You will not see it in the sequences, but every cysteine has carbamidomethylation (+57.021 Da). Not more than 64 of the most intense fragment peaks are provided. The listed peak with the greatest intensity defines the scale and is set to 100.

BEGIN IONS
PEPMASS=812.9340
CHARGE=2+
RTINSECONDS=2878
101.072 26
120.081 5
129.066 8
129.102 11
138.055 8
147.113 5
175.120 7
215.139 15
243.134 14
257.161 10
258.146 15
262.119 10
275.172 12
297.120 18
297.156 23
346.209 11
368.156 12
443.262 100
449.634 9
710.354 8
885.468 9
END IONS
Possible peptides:
1) LEQGQAIDDLVPAQK (0.90)
Modified residues: none; Chemical formula: C70H117N19O25; Calculated mass: 1623.8468 Da; Explained intensity: 75%; Bond coverage: 6 of 14; Order taken from the database: L1-E2, Q3-I7, D8-V11
Peaks accounted for:
101.072,imm(Q)
129.102,y_1-H2O
147.113,y_1
215.139,a_2
243.134,b_2
257.161,y_2-H2O
258.146,y_2-NH3
275.172,y_2
297.156,PAQ internal
346.209,y_3
443.262,y_4
885.468,y_8

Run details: The sample material stems from Equus caballus. Experimental condition: material: synovial fluid; extract: ProteoMiner depleted. The proteins were cleaved with trypsin. Instrument for these spectra: Q Exactive.